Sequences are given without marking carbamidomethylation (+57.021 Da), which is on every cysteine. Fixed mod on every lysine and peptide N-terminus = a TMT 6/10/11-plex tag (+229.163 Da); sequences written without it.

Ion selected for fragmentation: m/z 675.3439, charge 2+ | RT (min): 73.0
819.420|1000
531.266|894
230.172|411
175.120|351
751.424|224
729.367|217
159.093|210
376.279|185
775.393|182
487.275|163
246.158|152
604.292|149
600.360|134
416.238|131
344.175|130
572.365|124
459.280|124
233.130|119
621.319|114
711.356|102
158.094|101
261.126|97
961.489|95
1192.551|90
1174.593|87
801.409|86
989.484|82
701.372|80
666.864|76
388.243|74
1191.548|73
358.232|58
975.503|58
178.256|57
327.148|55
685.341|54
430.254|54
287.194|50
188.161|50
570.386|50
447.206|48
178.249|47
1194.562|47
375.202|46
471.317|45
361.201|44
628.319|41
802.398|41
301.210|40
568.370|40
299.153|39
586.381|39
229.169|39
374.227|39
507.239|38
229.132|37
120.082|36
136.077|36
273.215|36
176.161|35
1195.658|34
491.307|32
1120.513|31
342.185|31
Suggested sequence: GEDPTPYWR (firm)
PTMs: only the fixed ones
Formula: C59[13C]4H89N14[15N]O18
Calculated mass: 1348.6615 Da
Precursor error: +8.7 ppm
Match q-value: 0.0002
Organism: Desulfitobacterium hafniense
Observed mass: 1348.673 Da
Interpreted peaks:
y6	819.42
b3	531.27
intact tag	230.17
y1	175.12
b5	729.37
Imm-W	159.09
y4-NH3	604.29
b2	416.24
y2-NH3	344.18
PY-CO internal	233.13
y4	621.32
b5-H2O	711.36
y1-NH3	158.09
PY internal	261.13
a7	961.49
y6-H2O	801.41
b7	989.48
a5	701.37
a2	388.24
b1	287.19
PYW internal	447.21
y2	361.20
b4	628.32
y6-NH3	802.40
y3-NH3	507.24
Imm-Y	136.08

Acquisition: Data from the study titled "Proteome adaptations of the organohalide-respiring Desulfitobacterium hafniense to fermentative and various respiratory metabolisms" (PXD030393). Taxonomy: Desulfitobacterium hafniense DCB-2. The sample: strain: DCB-2; material: cells; extract: OFF-Gel peptide fraction; fraction: 01. Enzymatic digestion was performed using trypsin. Fragmentation was carried out by HCD, with Orbitrap Fusion Lumos as the instrument.